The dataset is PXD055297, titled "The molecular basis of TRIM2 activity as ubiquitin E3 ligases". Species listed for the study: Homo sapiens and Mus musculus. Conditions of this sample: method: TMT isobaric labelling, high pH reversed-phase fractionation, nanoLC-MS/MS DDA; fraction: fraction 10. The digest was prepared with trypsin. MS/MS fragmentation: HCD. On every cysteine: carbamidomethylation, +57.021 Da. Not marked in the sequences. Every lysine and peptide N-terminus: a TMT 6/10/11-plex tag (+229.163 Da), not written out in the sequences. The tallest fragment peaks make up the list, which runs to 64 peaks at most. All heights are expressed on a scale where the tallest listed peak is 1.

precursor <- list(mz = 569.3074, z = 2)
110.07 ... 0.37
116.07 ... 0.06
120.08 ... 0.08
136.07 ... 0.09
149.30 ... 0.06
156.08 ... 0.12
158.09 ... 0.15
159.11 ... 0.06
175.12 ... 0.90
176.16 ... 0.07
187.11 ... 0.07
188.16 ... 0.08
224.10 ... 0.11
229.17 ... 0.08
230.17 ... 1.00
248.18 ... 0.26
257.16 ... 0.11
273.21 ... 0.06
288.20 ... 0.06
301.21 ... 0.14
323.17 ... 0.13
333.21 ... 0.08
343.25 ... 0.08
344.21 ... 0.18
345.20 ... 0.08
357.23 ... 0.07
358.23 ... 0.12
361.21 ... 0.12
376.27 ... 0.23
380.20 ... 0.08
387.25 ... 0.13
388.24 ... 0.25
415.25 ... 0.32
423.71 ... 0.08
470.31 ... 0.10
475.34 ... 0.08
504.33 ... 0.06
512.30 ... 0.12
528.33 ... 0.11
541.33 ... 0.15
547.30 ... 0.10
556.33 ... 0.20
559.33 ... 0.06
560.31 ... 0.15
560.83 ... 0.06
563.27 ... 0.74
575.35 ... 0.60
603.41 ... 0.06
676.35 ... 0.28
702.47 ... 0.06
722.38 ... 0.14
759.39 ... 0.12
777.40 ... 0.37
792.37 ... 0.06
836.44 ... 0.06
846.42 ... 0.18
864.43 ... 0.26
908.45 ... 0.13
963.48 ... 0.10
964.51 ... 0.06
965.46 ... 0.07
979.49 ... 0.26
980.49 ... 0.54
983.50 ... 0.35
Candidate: MSDLTSVR
Assignment confidence: probable, 95%
Modified residues: only the fixed ones | Calculated mass: 1136.6062 Da | Mass error: -5.3 ppm | Matched intensity: 45% | Backbone bonds with an ion: 6 of 7 | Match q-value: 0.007 | Protein's organism: Mus musculus
Ion assignments: {"y(1) +R": 175.12, "y(5)": 575.35, "b(1) +M": 361.21, "b(3) +SD": 563.27, "b(4) +L": 676.35, "b(5) +T": 777.40, "b(6) +S": 864.43, "y(1)-NH3": 158.09, "y(2)-NH3": 257.16, "b(5)-H2O": 759.39, "b(6)-H2O": 846.42, "a(1)": 333.21, "a(6)": 836.44, "precursor-H2O²⁺": 560.31, "intact tag": 230.17}